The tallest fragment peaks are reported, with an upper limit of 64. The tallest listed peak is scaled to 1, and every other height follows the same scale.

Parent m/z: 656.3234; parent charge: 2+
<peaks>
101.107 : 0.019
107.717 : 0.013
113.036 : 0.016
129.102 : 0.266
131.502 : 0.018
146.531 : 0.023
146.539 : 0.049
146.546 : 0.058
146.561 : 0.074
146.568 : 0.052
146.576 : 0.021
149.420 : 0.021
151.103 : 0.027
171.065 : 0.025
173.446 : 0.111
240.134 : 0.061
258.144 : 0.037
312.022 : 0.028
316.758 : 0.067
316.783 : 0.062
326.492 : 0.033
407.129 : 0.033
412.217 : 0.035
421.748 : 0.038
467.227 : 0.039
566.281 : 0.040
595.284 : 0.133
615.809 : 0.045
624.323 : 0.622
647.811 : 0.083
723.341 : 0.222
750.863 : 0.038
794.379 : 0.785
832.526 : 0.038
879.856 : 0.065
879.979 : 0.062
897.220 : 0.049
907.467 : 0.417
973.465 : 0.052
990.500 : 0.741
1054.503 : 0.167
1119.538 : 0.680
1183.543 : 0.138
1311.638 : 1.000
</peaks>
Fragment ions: 467.23 [y3], 595.28 [y4], 723.34 [y5], 794.38 [y6], 907.47 [y7], 1054.50 [y8], 1183.54 [y9], 258.14 [b2], 990.50 [y8-64], 1119.54 [y9-64], 240.13 [b2-18], 101.11 [a1], 624.32 [p-64^2], 647.81 [p-17^2], 1311.64 [p]
Suggested sequence: KEM[+15.9949]IAQQREY, 0.99
Modified residues: oxidation on M3; Calculated mass: 1310.6289 Da; Matched intensity: 78%; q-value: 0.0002; Source protein: Survival of motor neuron-related-splicing factor 30 (SMNDC1, O75940); Protein positions: 143-152; Protein's organism: Homo sapiens; Measured neutral mass: 1310.632 Da

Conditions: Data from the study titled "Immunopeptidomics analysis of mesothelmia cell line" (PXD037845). The origin of the sample is Homo sapiens. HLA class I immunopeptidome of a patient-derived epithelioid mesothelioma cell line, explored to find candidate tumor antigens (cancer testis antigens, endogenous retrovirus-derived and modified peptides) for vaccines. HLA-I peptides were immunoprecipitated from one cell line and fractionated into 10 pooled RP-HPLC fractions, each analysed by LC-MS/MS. The experiment did not involve protease digestion of the sample. Acquisition instrument: Orbitrap Fusion.